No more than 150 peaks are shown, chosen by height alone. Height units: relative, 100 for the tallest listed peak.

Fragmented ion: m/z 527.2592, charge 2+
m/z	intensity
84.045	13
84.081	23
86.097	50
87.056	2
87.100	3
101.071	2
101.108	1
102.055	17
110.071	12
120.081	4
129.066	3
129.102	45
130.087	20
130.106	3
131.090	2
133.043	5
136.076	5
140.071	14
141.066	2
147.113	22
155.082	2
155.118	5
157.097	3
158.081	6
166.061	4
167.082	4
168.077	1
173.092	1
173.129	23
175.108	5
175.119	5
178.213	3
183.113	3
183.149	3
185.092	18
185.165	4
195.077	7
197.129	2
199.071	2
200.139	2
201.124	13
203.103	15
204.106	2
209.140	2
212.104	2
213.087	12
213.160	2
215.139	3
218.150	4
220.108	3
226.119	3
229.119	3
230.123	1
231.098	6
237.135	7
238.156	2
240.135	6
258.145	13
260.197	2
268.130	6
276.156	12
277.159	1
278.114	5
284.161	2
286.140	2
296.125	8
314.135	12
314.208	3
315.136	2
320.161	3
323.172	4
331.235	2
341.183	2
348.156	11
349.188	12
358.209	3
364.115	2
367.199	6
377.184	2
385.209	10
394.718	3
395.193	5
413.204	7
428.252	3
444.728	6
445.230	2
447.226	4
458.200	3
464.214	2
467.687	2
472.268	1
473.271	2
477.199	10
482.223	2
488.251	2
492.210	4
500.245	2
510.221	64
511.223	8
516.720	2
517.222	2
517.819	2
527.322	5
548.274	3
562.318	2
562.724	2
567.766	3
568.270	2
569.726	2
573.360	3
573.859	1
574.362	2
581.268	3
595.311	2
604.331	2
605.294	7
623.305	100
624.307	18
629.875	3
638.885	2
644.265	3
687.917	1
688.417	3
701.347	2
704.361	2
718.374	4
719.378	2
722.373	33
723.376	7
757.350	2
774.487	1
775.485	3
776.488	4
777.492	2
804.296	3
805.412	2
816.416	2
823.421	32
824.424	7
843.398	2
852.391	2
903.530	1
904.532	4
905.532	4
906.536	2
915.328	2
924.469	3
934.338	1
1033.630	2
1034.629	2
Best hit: [Acetyl]-STTEM[Oxidation]VSLK
ID confidence: 0.99
Elemental formula: C43H76N10O18S
Calculated mass: 1052.5060 Da
Precursor error: -2.0 ppm
Share of listed intensity explained: 35%
Measured neutral mass: 1052.504 Da
Order not fixed by the main ion series: E4-S7
Annotated peaks: 84.045 -> imm(E-H2O), 84.081 -> imm(K-NH3), 86.097 -> imm(L/I), 87.100 -> imm(L/I)+i, 101.108 -> imm(K), 102.055 -> a1, 129.102 -> y1-H2O, 130.087 -> y1-NH3, 130.106 -> y1-H2O+i, 131.090 -> y1-NH3+i, 147.113 -> y1, 203.103 -> a2, 204.106 -> a2+i, 213.087 -> b2-H2O, 215.139 -> y4-NH3^2, 231.098 -> b2, 260.197 -> y2, 314.135 -> b3-H2O, 315.136 -> b3-H2O+i, 447.226 -> int(M[Oxidation]VSL), 477.199 -> int(TEM[Oxidation]V), 704.361 -> y6-H2O, 722.373 -> y6, 723.376 -> y6+i, 805.412 -> y7-H2O, 823.421 -> y7, 824.424 -> y7+i, 843.398 -> b8-CH4SO, 924.469 -> y8

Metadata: The sample was prepared from Borreliella burgdorferi.